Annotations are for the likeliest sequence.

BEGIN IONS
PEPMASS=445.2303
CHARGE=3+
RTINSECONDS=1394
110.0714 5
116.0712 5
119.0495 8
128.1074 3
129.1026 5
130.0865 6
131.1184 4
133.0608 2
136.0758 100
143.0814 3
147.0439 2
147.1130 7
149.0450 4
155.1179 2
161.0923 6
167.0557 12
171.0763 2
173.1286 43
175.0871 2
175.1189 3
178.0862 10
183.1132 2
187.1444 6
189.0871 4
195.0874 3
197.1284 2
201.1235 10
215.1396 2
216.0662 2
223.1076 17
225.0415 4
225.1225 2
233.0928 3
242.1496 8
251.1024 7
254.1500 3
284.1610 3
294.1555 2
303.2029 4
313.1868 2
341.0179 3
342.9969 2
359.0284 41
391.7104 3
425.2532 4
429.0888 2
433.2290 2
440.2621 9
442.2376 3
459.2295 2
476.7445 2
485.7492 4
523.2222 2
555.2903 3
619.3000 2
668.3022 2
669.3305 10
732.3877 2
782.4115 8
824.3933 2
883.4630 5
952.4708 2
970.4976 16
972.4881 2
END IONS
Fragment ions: 147.1130: y1 | 303.2029: y3 | 440.2621: y4 | 555.2903: y5 | 669.3305: y6 | 782.4115: y7 | 391.7104: y7^2 | 883.4630: y8 | 442.2376: y8^2 | 970.4976: y9 | 485.7492: y9^2 | 251.1024: b2 | 129.1026: y1-18 | 130.0865: y1-17 | 433.2290: y8-18^2 | 476.7445: y9-18^2 | 233.0928: b2-18 | 223.1076: a2 | 161.0923: int ST-28 | 171.0763: int ST-18 | 173.1286: int SI-28 | 183.1132: int SI-18 | 187.1444: int TL-28 | 189.0871: int ST | 195.0874: int HG | 197.1284: int TL-18 | 201.1235: int SI | 215.1396: int TL | 294.1555: int HGV | 110.0714: immonium H | 136.0758: immonium Y
Leading candidate: YSISTLNDHGVK
Estimated probability: 99%
Lower-ranked matches: none found
PTMs: none
Molecular formula: C58H92N16O20
Mass error: +1.3 ppm
Share of listed intensity explained: 67%
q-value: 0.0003
Precursor neutral mass: 1332.669 Da
Residues whose order the peaks leave open: Y1-S2, G10-V11

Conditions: The digest was prepared with trypsin. Instrument: Q Exactive HF, HCD.